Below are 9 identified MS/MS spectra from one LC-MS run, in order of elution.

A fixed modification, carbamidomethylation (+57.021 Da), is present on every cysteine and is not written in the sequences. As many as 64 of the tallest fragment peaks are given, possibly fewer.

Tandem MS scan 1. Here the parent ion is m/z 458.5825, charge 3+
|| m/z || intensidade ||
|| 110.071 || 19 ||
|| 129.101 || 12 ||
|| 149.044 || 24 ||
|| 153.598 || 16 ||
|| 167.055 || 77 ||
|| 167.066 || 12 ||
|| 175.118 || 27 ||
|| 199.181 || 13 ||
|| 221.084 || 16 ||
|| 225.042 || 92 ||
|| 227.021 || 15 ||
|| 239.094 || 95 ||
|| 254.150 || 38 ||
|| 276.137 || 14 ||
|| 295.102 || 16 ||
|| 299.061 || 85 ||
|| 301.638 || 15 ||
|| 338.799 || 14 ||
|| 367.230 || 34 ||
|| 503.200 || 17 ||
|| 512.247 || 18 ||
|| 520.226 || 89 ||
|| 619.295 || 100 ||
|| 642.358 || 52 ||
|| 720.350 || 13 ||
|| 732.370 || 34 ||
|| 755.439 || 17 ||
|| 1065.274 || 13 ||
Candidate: M[Oxidation]KPGVLIVNCAR
Chance of being right: 90%
Precursor error: -4.5 ppm
Peak identities: 619.295 = y5+ | 520.226 = y4+ | 642.358 = b6+ | 254.150 = int(PGV) | 367.230 = int(PGVL) | 732.370 = y6+ | 175.118 = y1+ | 512.247 = b5-NH3+ | 755.439 = b7+ | 503.200 = y4-NH3+ | 301.638 = y5-NH3++ | 276.137 = b2+

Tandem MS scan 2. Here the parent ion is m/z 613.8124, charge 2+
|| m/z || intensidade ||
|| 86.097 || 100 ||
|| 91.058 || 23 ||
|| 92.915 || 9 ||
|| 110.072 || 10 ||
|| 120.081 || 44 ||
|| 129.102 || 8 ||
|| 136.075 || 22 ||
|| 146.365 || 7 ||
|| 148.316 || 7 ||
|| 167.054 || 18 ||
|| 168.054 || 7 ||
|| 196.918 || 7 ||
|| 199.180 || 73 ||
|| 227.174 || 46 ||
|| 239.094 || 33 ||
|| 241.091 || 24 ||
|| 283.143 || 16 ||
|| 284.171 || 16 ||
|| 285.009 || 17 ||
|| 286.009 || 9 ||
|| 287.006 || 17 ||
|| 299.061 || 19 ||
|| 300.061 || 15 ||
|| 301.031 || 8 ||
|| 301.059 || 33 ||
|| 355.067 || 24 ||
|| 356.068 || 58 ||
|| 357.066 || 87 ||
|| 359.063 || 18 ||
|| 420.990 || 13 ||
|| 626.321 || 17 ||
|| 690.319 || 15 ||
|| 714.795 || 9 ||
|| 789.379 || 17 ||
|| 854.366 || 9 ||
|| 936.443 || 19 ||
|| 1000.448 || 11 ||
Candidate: ILFYTGM[Oxidation]THK
Chance of being right: 90%
Precursor error: -5.1 ppm
Peak identities: 86.097 = imm. L/I | 199.180 = a2+ | 227.174 = b2+ | 120.081 = imm. F | 136.075 = imm. Y | 626.321 = y6-CH4SO+ | 284.171 = y2+ | 690.319 = y6+ | 1000.448 = y8+ | 110.072 = imm. H | 129.102 = y1-H2O+

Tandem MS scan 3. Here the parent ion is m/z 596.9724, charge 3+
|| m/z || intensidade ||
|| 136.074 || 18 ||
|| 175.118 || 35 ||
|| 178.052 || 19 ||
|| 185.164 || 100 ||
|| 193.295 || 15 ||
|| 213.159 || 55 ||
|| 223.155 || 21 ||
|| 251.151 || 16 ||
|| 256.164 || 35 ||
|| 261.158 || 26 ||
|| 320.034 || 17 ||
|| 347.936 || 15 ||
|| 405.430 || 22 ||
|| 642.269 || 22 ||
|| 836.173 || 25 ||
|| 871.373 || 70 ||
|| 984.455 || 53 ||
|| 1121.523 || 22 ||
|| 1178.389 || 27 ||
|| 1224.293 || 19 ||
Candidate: VLAALAEHITQSYCGR
Chance of being right: 90%
Precursor error: -1.9 ppm
Peak identities: 185.164 = a2+ | 871.373 = y7+ | 213.159 = b2+ | 984.455 = y8+ | 175.118 = y1+ | 256.164 = int(LAA) | 1121.523 = y9+ | 642.269 = y5+ | 223.155 = int(HI-CO) | 136.074 = imm. Y | 251.151 = int(HI)

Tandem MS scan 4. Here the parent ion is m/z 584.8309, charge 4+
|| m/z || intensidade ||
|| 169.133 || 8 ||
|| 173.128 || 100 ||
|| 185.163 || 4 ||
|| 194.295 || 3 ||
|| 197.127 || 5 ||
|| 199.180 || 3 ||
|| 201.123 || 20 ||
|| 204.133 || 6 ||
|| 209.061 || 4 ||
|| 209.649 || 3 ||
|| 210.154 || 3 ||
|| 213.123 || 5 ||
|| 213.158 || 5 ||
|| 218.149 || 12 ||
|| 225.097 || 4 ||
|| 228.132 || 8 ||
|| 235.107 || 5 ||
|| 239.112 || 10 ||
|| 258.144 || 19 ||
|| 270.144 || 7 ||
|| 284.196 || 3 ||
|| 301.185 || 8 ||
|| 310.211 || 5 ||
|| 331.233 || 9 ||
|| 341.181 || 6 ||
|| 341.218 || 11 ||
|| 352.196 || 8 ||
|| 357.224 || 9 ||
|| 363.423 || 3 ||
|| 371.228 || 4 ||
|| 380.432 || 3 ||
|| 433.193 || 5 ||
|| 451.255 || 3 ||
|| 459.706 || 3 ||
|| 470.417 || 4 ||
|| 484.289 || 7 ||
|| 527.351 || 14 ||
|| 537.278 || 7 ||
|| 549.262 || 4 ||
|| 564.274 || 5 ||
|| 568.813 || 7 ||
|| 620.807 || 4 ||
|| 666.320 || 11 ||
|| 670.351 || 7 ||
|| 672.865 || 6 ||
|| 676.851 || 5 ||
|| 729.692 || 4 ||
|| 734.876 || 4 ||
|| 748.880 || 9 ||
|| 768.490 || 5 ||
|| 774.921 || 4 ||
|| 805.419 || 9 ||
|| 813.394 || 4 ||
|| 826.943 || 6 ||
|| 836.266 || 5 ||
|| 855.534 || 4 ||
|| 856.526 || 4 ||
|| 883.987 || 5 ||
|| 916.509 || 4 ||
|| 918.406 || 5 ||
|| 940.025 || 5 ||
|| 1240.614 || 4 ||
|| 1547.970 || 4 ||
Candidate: SLSAVLLSHAHIDHSGALPVLAK
Chance of being right: 90%
Precursor error: -2.9 ppm
Peak identities: 173.128 = a2+ | 201.123 = b2+ | 258.144 = int(SAV) | 527.351 = y5+ | 218.149 = y2+ | 331.233 = y3+ | 169.133 = int(PV-CO) | 270.144 = b3-H2O+ | 826.943 = y16++ | 672.865 = b13++ | 341.181 = b4-H2O+ | 197.127 = int(PV) | 213.158 = int(VL) | 768.490 = y8+ | 433.193 = int(SHAH) | 940.025 = y18++ | 310.211 = int(LPV) | 371.228 = int(LSAV) | 185.163 = int(VL-CO) | 855.534 = y9+ | 225.097 = int(SH) | 774.921 = y15-NH3++ | 284.196 = int(AVL)

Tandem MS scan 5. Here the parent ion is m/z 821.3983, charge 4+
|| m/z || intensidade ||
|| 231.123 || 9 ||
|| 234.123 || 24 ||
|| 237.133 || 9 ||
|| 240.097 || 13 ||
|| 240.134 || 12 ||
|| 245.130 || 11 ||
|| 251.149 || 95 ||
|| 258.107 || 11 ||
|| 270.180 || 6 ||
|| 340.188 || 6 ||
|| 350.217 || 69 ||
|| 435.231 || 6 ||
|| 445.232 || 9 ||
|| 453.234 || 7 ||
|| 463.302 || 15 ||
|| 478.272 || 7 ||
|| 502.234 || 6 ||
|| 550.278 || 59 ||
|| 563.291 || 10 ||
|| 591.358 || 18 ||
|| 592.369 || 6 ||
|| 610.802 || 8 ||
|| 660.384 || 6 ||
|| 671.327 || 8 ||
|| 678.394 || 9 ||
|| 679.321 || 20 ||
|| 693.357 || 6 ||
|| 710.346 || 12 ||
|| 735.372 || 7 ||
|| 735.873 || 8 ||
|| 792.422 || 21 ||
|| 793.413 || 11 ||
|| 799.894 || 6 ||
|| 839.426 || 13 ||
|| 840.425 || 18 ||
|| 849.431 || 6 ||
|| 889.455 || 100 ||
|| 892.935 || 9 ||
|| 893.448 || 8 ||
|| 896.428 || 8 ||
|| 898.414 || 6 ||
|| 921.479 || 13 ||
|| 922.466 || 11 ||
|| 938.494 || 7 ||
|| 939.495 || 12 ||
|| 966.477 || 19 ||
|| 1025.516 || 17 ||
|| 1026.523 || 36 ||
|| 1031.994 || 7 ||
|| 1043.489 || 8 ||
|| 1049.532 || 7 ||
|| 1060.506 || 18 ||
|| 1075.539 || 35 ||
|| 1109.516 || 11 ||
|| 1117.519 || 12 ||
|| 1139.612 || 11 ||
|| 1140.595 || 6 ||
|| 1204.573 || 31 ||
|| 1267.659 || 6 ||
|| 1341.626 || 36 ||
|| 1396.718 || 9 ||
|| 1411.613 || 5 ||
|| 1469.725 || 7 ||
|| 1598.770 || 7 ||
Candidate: IHVIGASNEQNGMFSVEKHEWPIEPFMR
Chance of being right: 99%
Precursor error: -3.3 ppm
Peak identities: 889.455 = y7+ | 251.149 = b2+ | 350.217 = b3+ | 550.278 = y4+ | 1341.626 = y10+ | 1075.539 = y8+ | 1204.573 = y9+ | 792.422 = b8+ | 679.321 = y5+ | 966.477 = y15++ | 591.358 = b6+ | 840.425 = y13-H2O++ | 1060.506 = y17++ | 463.302 = b4+ | 921.479 = b9+ | 240.097 = int(EQ-H2O) | 1117.519 = y18++ | 258.107 = int(EQ) | 245.130 = int(PF) | 892.935 = y14++ | 237.133 = int(HV) | 445.232 = y7++ | 678.394 = b7+ | 735.873 = y11++ isotope | 610.802 = b12++ | 671.327 = y10++ | 1031.994 = y16++ | 1469.725 = y11+ | 1049.532 = b10+ | 735.372 = y11++ | 1598.770 = y12+ | 453.234 = y3+ | 340.188 = int(PIE) | 660.384 = b7-H2O+ | 898.414 = b17-H2O++ | 799.894 = y12++ | 270.180 = int(VIG) | 849.431 = y13++

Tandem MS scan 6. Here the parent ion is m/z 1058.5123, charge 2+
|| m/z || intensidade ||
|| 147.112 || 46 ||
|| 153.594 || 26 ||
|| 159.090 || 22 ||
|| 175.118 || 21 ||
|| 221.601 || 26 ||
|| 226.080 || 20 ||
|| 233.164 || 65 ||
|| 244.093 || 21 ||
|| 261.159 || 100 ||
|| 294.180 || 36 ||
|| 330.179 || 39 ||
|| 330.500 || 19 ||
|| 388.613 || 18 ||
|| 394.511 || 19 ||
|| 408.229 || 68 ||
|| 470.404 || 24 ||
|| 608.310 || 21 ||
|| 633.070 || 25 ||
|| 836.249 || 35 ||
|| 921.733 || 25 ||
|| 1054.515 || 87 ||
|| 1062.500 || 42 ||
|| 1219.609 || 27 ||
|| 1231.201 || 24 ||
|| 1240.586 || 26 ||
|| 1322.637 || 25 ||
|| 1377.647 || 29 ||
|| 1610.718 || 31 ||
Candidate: FIFVTMHADPSYVNEAFK
Chance of being right: 90%
Precursor error: -1.7 ppm
Peak identities: 261.159 = b2+ | 1054.515 = y9+ | 408.229 = b3+ | 233.164 = a2+ | 147.112 = y1+ | 1062.500 = b9+ | 294.180 = y2+ | 1377.647 = y12+ | 1240.586 = y11+ | 608.310 = y5+ | 244.093 = int(NE) | 226.080 = int(NE-H2O)

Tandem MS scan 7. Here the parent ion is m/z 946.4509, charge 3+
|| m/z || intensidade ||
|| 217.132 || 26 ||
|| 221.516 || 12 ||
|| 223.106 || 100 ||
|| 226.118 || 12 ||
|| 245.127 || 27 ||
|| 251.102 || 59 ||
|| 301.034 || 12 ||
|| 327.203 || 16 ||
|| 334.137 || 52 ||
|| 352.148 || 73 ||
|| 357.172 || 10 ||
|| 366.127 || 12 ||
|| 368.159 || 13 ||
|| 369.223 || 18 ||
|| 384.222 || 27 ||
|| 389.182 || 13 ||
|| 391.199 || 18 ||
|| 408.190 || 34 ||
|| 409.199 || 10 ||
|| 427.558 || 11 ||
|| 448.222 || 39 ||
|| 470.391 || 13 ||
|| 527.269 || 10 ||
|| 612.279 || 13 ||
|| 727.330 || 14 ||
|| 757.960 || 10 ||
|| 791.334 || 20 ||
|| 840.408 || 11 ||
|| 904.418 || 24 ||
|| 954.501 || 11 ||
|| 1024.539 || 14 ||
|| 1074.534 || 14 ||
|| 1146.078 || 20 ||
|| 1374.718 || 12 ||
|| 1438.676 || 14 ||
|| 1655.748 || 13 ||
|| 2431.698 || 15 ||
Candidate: SYTMPFYFGLKEDGIALINNDGPM[Oxidation]K
Chance of being right: 90%
Precursor error: -5.0 ppm
Peak identities: 223.106 = a2+ | 352.148 = b3+ | 251.102 = b2+ | 334.137 = b3-H2O+ | 448.222 = y4+ | 408.190 = int(PFY) | 384.222 = y4-CH4SO+ | 245.127 = int(PF) | 217.132 = int(PF-CO) | 904.418 = y8+ | 791.334 = y7+ | 391.199 = y3+ | 327.203 = y3-CH4SO+ | 1024.539 = y10-CH4SO+ | 727.330 = y7-CH4SO+ | 368.159 = int(YFG) | 612.279 = int(PFYFG)

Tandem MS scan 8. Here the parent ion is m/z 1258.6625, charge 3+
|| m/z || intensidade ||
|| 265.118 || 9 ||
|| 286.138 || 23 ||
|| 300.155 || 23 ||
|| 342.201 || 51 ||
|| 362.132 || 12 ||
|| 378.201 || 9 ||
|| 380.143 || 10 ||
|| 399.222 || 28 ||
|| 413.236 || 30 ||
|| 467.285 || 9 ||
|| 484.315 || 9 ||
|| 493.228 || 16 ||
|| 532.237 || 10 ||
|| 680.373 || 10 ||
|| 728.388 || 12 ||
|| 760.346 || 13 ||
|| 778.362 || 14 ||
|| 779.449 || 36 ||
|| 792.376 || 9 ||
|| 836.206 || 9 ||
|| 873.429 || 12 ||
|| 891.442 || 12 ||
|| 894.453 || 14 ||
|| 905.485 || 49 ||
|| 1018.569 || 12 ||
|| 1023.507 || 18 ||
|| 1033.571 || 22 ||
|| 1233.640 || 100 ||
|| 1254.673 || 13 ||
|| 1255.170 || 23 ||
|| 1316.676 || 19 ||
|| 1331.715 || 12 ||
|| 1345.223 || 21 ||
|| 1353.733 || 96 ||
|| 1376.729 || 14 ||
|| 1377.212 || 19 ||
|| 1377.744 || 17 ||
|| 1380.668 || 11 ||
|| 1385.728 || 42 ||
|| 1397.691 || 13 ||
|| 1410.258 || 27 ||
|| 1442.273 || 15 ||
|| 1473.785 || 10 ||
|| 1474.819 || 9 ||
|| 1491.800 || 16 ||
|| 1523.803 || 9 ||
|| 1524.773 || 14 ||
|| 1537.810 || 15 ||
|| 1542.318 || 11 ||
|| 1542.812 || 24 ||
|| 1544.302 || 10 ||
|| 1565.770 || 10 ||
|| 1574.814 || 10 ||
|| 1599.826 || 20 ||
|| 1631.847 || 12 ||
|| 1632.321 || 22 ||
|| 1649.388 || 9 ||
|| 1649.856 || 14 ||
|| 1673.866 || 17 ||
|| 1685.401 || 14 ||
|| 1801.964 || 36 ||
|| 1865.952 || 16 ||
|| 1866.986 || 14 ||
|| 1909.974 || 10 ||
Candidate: LLDAVDTYIPTPQRPIDKPFLM[Oxidation]PIEDVFTISGR
Chance of being right: 90%
Precursor error: -2.5 ppm
Peak identities: 1233.640 = y11+ | 1353.733 = y24-CH4SO++ | 342.201 = b3+ | 1385.728 = y24++ | 779.449 = y7+ | 413.236 = b4+ | 399.222 = int(LDAV) | 300.155 = int(LDA) | 286.138 = int(DAV) | 1377.212 = y24-NH3++ | 1316.676 = y12-CH4SO+ | 1023.507 = y9+ | 1865.952 = y16+ | 1491.800 = y26-CH4SO++ | 493.228 = int(DTYI) | 1442.273 = y25++ | 1376.729 = y24-H2O++ | 894.453 = y8+ | 873.429 = b8-H2O+ | 362.132 = int(DTY-H2O) | 891.442 = b8+ | 1631.847 = y28++ | 728.388 = b7+ | 1380.668 = y12+ | 680.373 = y6+ | 380.143 = int(DTY) | 1523.803 = y26++ | 378.201 = int(TYI)

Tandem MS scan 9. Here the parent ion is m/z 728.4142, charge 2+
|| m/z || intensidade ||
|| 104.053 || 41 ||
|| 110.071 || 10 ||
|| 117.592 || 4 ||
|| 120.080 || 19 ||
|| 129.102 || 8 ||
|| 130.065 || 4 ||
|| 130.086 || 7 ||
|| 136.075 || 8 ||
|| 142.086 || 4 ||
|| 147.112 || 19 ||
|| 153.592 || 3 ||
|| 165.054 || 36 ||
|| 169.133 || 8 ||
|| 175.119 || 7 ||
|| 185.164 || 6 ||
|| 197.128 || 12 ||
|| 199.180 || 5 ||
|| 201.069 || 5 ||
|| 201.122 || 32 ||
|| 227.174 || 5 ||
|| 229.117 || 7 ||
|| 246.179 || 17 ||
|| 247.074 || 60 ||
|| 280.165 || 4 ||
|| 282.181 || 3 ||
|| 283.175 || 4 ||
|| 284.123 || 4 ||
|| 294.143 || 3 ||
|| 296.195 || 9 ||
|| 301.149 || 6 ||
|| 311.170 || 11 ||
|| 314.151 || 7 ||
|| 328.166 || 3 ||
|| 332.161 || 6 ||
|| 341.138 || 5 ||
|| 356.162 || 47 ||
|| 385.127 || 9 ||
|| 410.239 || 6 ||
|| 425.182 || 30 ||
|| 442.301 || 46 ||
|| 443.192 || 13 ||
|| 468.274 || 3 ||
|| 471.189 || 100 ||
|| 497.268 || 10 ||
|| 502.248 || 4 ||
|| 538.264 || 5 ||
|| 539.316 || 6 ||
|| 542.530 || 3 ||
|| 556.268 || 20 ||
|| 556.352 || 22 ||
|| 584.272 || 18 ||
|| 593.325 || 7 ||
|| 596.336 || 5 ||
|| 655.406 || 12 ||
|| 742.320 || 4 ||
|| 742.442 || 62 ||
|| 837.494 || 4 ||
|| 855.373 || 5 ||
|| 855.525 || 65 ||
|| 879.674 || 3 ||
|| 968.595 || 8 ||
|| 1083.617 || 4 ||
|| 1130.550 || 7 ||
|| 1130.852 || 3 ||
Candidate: QLMDILSVNPVVK
Chance of being right: 99%
Precursor error: -1.9 ppm
Peak identities: 471.189 = b4-NH3+ | 855.525 = y8+ | 742.442 = y7+ | 247.074 = int(MD) | 356.162 = b3-NH3+ | 442.301 = y4+ | 104.053 = imm. M | 201.122 = int(LS) | 147.112 = y1+ | 584.272 = b5-NH3+ | 246.179 = y2+ | 197.128 = int(PV) | 655.406 = y6+ | 311.170 = int(VNP) | 296.195 = int(PVV) | 129.102 = y1-H2O+ | 968.595 = y9+ | 169.133 = int(PV-CO) | 130.086 = y1-NH3+ | 229.117 = int(DI) | 539.316 = y5-NH3+ | 410.239 = int(VNPV) | 301.149 = int(SVN) | 199.180 = int(IL-CO) | 227.174 = int(IL) | 1083.617 = y10+

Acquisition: Species sampled: Nitrospira moscoviensis. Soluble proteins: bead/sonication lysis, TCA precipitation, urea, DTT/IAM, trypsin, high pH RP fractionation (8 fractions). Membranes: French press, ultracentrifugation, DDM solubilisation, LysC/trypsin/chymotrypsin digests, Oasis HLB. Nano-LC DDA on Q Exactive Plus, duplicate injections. The peptides result from digestion with trypsin.